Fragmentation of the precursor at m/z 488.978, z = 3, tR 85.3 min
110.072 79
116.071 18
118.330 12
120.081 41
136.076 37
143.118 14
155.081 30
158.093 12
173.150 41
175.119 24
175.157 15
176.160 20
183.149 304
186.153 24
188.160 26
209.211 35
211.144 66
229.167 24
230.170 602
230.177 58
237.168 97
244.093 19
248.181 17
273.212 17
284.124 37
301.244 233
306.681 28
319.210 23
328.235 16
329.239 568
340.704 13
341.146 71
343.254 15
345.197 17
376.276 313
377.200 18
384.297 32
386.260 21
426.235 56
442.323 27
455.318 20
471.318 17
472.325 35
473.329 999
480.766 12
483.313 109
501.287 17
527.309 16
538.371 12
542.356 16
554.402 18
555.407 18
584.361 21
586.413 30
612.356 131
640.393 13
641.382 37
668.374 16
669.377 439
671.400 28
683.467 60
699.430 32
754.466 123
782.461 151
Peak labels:
| m/z | ion |
|---|---|
| 376.276 | y1 |
| 473.329 | y2 |
| 237.168 | y2 2+ |
| 586.413 | y3 |
| 683.467 | y4 |
| 329.239 | b1 |
| 483.313 | b3 |
| 612.356 | b4 |
| 669.377 | b5 |
| 782.461 | b6 |
| 301.244 | a1 |
| 455.318 | a3 |
| 584.361 | a4 |
| 641.382 | a5 |
| 754.466 | a6 |
| 155.081 | int. PG |
| 183.149 | int. LP-CO |
| 211.144 | int. LP |
| 244.093 | int. GEG |
| 284.124 | int. PGE |
| 341.146 | int. PGEG |
| 230.170 | intact tag |
Top hit: (tmt)-VPGEGLPLPK(tmt)
Estimated confidence: 99%
Monoisotopic mass: 1463.9117 Da
Cleavages seen: 8 of 9
Protein match: DnaJ homolog subfamily B member 1 (DNAJB1, P25685)
Location: 297-306
Species: Homo sapiens
Order not fixed by the main ion series: P2-G3

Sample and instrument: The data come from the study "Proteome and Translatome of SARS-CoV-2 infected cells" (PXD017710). Sample source (organism): Homo sapiens. Experimental condition: run type: fraction series; material: cells; fraction: 6. Digestion enzyme: trypsin. MS2 spectra: HCD, acquired on Q Exactive HF.